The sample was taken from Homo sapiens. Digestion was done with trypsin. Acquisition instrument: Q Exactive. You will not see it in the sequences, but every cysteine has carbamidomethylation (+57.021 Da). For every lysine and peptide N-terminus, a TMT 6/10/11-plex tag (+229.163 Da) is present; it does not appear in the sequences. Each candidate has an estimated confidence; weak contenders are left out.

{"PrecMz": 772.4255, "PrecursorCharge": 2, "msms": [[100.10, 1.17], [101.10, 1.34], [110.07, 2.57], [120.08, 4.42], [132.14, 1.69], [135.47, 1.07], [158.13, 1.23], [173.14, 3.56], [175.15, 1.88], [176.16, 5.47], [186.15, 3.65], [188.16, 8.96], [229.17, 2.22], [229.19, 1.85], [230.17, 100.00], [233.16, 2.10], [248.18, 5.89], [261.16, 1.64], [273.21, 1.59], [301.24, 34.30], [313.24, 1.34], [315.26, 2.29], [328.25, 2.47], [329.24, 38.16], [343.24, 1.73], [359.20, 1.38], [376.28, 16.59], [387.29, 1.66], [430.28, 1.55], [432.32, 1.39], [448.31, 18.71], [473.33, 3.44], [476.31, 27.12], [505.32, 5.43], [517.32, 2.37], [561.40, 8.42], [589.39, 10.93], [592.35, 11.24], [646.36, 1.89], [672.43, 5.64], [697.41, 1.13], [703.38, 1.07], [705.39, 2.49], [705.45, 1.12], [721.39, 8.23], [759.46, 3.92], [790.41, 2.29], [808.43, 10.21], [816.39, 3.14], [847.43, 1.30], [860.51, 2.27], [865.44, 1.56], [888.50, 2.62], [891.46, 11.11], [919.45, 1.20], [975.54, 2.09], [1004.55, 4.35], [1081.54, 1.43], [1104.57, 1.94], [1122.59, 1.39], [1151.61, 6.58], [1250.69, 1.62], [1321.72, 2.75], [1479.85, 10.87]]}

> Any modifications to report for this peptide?
Yes, list oxidation on M4.

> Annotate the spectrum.
230.17 cleaved tag | 233.16 int FL-CO | 261.16 int FL | 301.24 a1 | 329.24 b1 | 376.28 y1 | 448.31 a2 | 476.31 b2 | 505.32 y2 | 561.40 a3 | 589.39 b3 | 592.35 y3 | 672.43 b4-CH4SO | 703.38 y4-H2O | 721.39 y4 | 759.46 b5-CH4SO | 790.41 y5-H2O | 808.43 y5 | 888.50 b6-CH4SO | 891.46 y6-CH4SO | 975.54 b7-CH4SO | 1004.55 y7-CH4SO | 1151.61 y8-CH4SO

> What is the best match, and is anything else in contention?
- VFLM[Oxidation]SESEK, probability 99%

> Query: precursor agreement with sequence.
m/z (calc) = 772.4257; error = -0.3 ppm.

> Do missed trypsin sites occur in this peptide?
No, none.